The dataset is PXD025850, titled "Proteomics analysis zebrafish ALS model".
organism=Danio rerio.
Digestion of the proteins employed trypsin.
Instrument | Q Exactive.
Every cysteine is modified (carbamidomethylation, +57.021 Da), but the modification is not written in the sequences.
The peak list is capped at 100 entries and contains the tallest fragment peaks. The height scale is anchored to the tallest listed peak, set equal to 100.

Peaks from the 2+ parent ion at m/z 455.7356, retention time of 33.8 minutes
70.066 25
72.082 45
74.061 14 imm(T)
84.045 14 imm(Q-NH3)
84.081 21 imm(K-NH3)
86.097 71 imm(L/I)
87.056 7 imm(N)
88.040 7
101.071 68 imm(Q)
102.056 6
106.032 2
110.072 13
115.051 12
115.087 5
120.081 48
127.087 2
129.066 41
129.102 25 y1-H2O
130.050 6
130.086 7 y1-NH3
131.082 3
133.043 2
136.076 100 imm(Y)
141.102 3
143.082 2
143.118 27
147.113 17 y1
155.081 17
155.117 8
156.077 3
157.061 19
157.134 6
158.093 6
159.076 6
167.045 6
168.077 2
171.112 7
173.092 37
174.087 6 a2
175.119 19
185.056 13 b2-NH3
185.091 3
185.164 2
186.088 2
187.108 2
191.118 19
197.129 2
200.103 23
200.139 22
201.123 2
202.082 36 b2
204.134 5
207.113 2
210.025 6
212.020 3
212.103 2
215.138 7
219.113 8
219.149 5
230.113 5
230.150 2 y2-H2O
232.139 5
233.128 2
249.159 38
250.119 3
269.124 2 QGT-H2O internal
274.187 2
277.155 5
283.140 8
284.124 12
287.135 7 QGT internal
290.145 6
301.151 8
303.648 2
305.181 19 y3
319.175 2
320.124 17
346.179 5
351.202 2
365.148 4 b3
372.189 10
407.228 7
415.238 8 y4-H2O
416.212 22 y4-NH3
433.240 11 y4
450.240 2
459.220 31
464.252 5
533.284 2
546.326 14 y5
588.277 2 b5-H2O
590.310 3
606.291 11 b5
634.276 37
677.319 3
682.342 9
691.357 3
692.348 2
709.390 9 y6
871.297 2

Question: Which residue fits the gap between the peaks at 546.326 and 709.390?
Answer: Taking the difference yields 163.064, in agreement with tyrosine (Y), residue mass 163.063.

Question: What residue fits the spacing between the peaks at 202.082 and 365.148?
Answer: The gap equals 163.066 and corresponds to tyrosine (Y), which has a residue mass of 163.063.

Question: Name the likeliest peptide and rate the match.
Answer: SNYIQGTK (confident)

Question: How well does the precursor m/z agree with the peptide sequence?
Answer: Taking 455.7351 as the calculated m/z, the error equals +1.2 ppm.

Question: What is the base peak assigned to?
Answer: m/z 136.076 is identified as imm(Y), representing the immonium ion of tyrosine.

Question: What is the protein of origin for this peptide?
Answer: Cytosolic non-specific dipeptidase isoform X1 (cndp2, A0AC58HXJ6), residues 454 to 461.